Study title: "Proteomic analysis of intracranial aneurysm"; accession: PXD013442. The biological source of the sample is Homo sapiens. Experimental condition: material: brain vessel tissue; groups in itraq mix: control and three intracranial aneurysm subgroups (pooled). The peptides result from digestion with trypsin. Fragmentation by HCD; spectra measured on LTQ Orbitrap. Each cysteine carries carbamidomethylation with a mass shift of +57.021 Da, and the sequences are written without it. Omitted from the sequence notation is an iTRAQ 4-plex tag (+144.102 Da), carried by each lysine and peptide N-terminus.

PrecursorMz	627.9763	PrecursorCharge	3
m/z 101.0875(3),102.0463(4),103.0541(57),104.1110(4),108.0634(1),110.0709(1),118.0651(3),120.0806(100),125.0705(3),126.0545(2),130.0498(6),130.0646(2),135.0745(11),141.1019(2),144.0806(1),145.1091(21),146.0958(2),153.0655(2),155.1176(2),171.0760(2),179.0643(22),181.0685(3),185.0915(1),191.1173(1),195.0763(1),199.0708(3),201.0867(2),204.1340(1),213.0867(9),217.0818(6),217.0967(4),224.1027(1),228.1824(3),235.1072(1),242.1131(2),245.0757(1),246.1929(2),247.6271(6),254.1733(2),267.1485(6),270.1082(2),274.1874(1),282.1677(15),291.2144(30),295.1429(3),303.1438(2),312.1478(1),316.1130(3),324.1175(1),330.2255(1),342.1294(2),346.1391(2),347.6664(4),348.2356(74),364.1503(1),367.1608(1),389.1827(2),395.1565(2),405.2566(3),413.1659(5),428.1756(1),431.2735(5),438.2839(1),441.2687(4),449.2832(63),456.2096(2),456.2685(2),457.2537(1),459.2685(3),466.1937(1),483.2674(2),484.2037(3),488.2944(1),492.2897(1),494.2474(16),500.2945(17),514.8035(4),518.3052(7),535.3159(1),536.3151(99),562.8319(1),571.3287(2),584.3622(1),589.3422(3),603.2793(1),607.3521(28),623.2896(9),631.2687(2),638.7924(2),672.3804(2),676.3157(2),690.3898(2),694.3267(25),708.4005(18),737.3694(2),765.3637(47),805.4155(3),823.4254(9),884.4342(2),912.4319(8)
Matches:
1. HPDEAAFFDTASTGK - 99%
Modified residues: only the fixed ones
Calculated monoisotopic mass: 1880.9148 Da
Share of listed intensity explained: 75%
Bond coverage: 13 of 14
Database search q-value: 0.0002
Protein match: Fibrinogen alpha chain (FGA, P02671)
Organism: Homo sapiens
Measured neutral mass: 1880.907 Da
Residues whose order the peaks leave open: P2-D3
Ions assigned:
F immonium	120.0806
y4	536.3151
y2	348.2356
y3	449.2832
b6	765.3637
y1	291.2144
y5	607.3521
b5	694.3267
intact tag	145.1091
y6	708.4005
b3	494.2474
b1	282.1677
b4	623.2896
int(PD)	213.0867
y7	823.4254
b7	912.4319
y4-H2O	518.3052
int(DT)	217.0818
int(FF-CO)	267.1485
b3++	247.6271
int(PDEA)	413.1659
y3-H2O	431.2735
b5++	347.6664
int(DT-H2O)	199.0708
y5-H2O	589.3422
y7-H2O	805.4155
int(DEA)	316.1130
int(FF)	295.1429
int(PDEAA)	484.2037
int(PDE)	342.1294
int(FDT-H2O)	346.1391
y6-H2O	690.3898
b4-H2O++	303.1438
a6	737.3694
b5-H2O	676.3157
int(PDEAAF)	631.2687
int(EA)	201.0867
a7	884.4342
a1	254.1733
H immonium	110.0709
y1-NH3	274.1874
int(PD-CO)	185.0915
int(PDE-H2O)	324.1175
b4++	312.1478
int(DE)	245.0757
y2-H2O	330.2255
int(FDT)	364.1503